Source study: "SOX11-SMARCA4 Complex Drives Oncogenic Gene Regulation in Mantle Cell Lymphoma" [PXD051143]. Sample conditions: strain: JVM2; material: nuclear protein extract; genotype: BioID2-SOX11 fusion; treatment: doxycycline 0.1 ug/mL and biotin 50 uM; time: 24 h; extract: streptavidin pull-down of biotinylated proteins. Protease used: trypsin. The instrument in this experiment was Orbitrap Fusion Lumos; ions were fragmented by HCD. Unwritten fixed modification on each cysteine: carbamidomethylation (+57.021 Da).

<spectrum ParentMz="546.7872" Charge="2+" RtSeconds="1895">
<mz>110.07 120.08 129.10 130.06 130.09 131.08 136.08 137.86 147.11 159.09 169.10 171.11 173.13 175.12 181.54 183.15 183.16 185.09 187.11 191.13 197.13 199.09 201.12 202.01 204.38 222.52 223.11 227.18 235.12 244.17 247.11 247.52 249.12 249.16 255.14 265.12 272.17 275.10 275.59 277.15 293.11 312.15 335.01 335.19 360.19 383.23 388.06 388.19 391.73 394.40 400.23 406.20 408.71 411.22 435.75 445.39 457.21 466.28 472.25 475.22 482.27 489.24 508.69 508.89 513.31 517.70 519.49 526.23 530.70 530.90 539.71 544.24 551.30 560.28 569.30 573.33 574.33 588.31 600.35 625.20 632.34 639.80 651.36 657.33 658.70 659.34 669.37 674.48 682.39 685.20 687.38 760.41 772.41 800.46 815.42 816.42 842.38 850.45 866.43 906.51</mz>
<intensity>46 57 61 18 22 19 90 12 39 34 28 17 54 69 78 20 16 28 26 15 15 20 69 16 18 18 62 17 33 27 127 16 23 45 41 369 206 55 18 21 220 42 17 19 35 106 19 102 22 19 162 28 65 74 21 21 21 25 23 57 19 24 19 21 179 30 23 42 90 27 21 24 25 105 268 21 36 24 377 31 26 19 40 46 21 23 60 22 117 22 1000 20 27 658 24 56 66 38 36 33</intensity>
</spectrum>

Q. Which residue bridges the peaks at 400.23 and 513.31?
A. Gap 113.08: leucine or isoleucine (L/I), residue mass 113.08.

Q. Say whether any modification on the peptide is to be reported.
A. Negative.

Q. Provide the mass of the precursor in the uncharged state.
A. Using (m/z − 1.00728) × 2, the mass is 1091.560 Da.

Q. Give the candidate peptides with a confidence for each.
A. EYLSSLQPR (confident, 99%)

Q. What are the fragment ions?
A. {"immonium Y": 136.08, "int. LS-CO": 173.13, "y1": 175.12, "int. LS": 201.12, "int. YL-CO": 249.16, "y2-NH3": 255.14, "a2": 265.12, "y2": 272.17, "b2-H2O": 275.10, "int. YL": 277.15, "b2": 293.11, "y6-H2O²⁺": 335.19, "b3-H2O": 388.19, "y7-H2O²⁺": 391.73, "y3": 400.23, "b3": 406.20, "b4-H2O": 475.22, "y8²⁺": 482.27, "y4": 513.31, "y5": 600.35, "y6-H2O": 669.37, "y6": 687.38, "y7": 800.46}